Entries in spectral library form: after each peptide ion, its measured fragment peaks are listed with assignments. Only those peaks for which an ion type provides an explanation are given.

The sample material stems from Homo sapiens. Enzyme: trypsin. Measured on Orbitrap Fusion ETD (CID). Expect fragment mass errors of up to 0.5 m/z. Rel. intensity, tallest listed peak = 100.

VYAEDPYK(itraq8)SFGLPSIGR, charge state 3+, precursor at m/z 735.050
529.37: 95 y5
530.23: 17 y5 isotope
578.28: 49 b5
635.86: 73 b8++
647.99: 38 y15+++
699.46: 93 y7
700.46: 26 y7 isotope
752.91: 48 b10++
813.51: 100 y12++
837.95: 46 b12++
838.43: 55 b7
846.52: 18 y8
870.98: 38 y13++
933.61: 49 y9
934.57: 35 y9 isotope
971.04: 86 y15++
Est. probability: 90%

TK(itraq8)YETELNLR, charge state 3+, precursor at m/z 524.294
267.70: 11 b2++
349.22: 13 b3++
402.26: 19 y3
413.73: 38 b4++
464.26: 18 b5++
506.30: 18 a2
515.27: 86 y4
517.31: 34 b2-NH3
518.28: 100 precursor-H2O+++
534.33: 45 b2
644.40: 24 y5
697.41: 12 b3
745.45: 73 y6
746.41: 33 y6 isotope
874.42: 13 y7
Est. probability: 99%